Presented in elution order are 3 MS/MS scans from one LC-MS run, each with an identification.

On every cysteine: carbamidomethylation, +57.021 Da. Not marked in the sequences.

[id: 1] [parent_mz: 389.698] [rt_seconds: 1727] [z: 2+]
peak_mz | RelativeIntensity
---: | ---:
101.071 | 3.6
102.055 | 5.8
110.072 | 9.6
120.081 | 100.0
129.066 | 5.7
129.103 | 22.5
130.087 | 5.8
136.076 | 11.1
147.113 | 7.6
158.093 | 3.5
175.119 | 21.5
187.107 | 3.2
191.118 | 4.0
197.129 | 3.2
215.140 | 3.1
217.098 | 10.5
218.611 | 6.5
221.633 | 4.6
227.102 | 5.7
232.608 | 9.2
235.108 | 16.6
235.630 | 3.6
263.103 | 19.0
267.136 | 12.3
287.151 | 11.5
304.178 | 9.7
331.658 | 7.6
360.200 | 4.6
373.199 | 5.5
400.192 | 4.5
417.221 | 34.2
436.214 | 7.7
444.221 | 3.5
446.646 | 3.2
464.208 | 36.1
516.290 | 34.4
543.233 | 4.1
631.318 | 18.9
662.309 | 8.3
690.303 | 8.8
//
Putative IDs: {"FDVGGQR": 0.99}
Bonds covered: 5 of 6 | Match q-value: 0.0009 | Order taken from the database: G5-Q6
Fragment matches:
imm. Q 101.071
imm. F 120.081
y1-17 158.093
y1 175.119
a2 235.108
b2 263.103
y3 360.200
y4-17 400.192
y4 417.221
y5 516.290
y6 631.318

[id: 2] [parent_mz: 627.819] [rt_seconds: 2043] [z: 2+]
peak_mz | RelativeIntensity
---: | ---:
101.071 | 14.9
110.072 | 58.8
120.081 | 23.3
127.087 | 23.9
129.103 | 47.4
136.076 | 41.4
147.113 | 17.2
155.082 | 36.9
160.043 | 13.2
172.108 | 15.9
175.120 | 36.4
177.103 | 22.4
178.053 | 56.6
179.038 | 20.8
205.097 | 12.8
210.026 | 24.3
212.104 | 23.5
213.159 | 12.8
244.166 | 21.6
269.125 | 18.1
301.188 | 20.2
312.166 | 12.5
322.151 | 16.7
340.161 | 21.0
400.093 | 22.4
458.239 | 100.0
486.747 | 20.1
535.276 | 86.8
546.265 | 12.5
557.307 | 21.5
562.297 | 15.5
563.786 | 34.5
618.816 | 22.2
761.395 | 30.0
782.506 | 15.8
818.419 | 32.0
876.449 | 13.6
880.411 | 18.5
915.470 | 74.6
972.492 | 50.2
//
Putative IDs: {"AGGPGPGGFGAQGPK": 0.99}
Bonds covered: 10 of 14 | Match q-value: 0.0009 | Order taken from the database: A1-G2, G8-F9, G10-Q12
Fragment matches:
a2 101.071
imm. F 120.081
int. GP-28 127.087
y1-18 129.103
y1 147.113
int. GP 155.082
int. GF-28 177.103
int. GF 205.097
int. GGP 212.104
y2 244.166
int. GGPG 269.125
y3 301.188
a5 312.166
b5-18 322.151
b5 340.161
y10^2+ 458.239
y11^2+ 486.747
y12^2+ 535.276
y6 557.307
y13^2+ 563.786
precursor-18^2+ 618.816
y8 761.395
y9 818.419
y10 915.470
y11 972.492

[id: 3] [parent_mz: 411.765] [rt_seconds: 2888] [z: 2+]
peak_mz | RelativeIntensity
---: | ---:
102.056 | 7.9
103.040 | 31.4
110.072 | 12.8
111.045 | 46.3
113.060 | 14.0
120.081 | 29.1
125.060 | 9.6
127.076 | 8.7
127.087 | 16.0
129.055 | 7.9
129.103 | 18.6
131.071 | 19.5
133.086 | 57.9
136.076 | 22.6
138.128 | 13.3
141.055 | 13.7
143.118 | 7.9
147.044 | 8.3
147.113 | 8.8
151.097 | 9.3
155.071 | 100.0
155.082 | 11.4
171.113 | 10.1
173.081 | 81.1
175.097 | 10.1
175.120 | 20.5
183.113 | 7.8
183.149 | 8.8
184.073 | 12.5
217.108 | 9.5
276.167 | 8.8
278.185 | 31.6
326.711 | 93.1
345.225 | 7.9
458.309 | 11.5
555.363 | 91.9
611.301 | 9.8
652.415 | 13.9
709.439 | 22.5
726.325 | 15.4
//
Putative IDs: {"LGPPLLGR": 0.99}
Bonds covered: 6 of 7 | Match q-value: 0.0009 | Order taken from the database: L6-G7
Fragment matches:
a2 143.118
b2 171.113
y1 175.120
y5^2+ 278.185
y6^2+ 326.711
y3 345.225
y4 458.309
y5 555.363
y6 652.415
y7 709.439

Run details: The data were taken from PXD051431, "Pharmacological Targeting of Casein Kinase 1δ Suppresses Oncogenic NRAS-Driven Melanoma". The sample was prepared from Homo sapiens. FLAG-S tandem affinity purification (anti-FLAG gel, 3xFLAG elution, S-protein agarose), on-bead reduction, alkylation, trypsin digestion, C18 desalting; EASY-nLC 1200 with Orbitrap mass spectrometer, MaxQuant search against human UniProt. Proteins were proteolysed with trypsin. For these measurements the instrument was Q Exactive and fragmentation was done by HCD.